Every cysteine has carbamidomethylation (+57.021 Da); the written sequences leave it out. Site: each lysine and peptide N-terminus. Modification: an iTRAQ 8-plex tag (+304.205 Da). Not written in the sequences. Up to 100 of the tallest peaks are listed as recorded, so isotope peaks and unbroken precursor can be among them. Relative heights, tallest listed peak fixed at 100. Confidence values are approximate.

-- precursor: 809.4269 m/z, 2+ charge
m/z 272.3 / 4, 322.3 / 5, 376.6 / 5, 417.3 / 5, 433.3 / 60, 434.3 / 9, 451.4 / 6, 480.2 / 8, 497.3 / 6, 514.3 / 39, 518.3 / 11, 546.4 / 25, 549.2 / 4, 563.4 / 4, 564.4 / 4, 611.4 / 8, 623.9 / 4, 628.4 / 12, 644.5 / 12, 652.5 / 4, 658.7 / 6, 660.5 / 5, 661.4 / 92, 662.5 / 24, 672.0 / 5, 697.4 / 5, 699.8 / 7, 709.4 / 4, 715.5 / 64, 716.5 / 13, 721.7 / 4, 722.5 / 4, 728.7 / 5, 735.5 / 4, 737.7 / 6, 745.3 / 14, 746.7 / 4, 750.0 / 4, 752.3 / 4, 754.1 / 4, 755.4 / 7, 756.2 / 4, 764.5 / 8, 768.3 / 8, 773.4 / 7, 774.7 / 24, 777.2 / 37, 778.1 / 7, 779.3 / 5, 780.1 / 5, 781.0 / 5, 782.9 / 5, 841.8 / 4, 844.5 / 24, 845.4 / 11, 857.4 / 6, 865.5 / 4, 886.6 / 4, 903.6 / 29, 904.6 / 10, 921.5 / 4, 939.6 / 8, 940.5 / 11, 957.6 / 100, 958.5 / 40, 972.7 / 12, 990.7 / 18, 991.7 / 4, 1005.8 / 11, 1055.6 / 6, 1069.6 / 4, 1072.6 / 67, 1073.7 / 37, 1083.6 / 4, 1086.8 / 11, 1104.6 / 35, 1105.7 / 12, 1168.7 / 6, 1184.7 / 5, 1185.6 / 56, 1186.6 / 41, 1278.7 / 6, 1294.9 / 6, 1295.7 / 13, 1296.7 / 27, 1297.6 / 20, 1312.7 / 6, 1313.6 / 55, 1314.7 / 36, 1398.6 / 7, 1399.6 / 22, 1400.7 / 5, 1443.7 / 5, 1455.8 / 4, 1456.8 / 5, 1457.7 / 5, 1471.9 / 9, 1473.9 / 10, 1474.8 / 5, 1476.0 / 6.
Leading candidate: QIDLESNPQNR 0.99
Modified residues: only the fixed ones; Elemental formula: C60[13C]7H112N21[15N]O24; Backbone bonds with an ion: 9 of 10
Matched peaks:
m/z 957.6: y8
m/z 661.4: b3
m/z 1072.6: y9
m/z 715.5: y6
m/z 433.3: b1
m/z 1185.6: y10
m/z 1186.6: y10+i
m/z 958.5: y8+i
m/z 514.3: y4
m/z 1073.7: y9+i
m/z 1104.6: b7
m/z 903.6: b5
m/z 546.4: b2
m/z 844.5: y7
m/z 774.7: b4
m/z 662.5: b3+i
m/z 990.7: b6
m/z 716.5: y6+i
m/z 972.7: b6-H2O
m/z 1105.7: b7+i
m/z 628.4: y5
m/z 644.5: b3-NH3
m/z 1086.8: b7-H2O
m/z 518.3: a2
m/z 845.4: y7+i
m/z 940.5: y8-NH3
m/z 904.6: b5+i
m/z 434.3: b1+i
m/z 939.6: y8-H2O
m/z 611.4: y5-NH3
m/z 1312.7: b9-NH3
m/z 497.3: y4-NH3
m/z 1168.7: y10-NH3
m/z 1055.6: y9-NH3
m/z 1443.7: b10
m/z 417.3: y3
m/z 697.4: y6-H2O
m/z 1184.7: b8-NH3
m/z 272.3: y2-NH3
m/z 991.7: b6+i
m/z 886.6: b5-NH3

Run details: Sample species: Rattus rattus. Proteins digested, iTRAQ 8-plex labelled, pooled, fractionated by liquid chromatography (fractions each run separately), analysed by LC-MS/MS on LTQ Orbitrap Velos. Sample details: material: INS-1E insulinoma cells; strain: INS-1E. Enzyme used for proteolysis: trypsin. Instrument: LTQ Orbitrap Velos, CID. Fragment masses are of low resolution, good to about 0.5 m/z.